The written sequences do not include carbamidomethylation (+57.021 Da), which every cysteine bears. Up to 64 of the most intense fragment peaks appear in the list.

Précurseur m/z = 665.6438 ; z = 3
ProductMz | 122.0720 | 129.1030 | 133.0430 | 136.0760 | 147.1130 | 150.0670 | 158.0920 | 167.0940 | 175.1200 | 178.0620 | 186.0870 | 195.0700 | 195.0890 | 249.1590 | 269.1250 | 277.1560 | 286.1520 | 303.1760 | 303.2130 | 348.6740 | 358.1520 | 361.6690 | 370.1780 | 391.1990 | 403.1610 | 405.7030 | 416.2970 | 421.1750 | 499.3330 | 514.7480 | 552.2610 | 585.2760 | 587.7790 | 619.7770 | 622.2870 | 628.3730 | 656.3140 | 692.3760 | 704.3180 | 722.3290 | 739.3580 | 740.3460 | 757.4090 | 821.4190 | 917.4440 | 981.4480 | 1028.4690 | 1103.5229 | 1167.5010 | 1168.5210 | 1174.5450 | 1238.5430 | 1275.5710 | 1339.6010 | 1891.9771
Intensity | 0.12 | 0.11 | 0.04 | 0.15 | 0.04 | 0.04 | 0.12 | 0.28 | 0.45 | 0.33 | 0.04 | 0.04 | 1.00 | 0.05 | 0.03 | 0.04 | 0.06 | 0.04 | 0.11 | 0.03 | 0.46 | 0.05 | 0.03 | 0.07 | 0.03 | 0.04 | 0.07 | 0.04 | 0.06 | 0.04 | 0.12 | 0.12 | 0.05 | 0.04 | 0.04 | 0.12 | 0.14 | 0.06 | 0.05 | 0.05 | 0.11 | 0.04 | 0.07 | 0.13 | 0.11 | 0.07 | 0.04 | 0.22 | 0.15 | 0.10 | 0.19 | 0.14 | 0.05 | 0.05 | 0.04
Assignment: GHYLNATAGT(fo)CEEM(ox)IKR
Probability: 45%
Alternative assignments: GHYLNATAGT(fo)CEEM(ox)LKR [45%]
I/L variants: identical fragment masses.
Ions assigned (best match): 133.04 (immonium C(cam)), 136.08 (immonium Y), 158.09 (y(1)-NH3), 167.09 (a(2)), 175.12 (y(1)), 186.09 (int. NA), 195.09 (b(2)), 249.16 (int. YL-CO), 277.16 (int. YL), 303.21 (y(2)), 358.15 (b(3)), 370.18 (b(7)-H2O++), 391.20 (int. YLN), 405.70 (b(8)-H2O++), 416.30 (y(3)), 499.33 (y(4)-CH4SO), 585.28 (b(5)), 587.78 (y(10)-CH4SO++), 619.78 (y(10)++), 628.37 (y(5)-CH4SO), 656.31 (b(6)), 692.38 (y(5)), 739.36 (b(7)-H2O), 821.42 (y(6)), 917.44 (y(7)-CH4SO), 981.45 (y(7)), 1167.50 (y(9)), 1174.55 (y(10)-CH4SO), 1238.54 (y(10)), 1339.60 (y(11))

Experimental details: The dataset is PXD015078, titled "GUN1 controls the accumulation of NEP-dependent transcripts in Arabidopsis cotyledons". Organism: Arabidopsis thaliana. Sample details: strain: Col-0; genotype: wild type; material: seedlings (cotyledons); treatment: none (no lincomycin); time: 6 days after sowing; extract: soluble protein fraction. The digest was prepared with trypsin. The measurements were made on Q Exactive.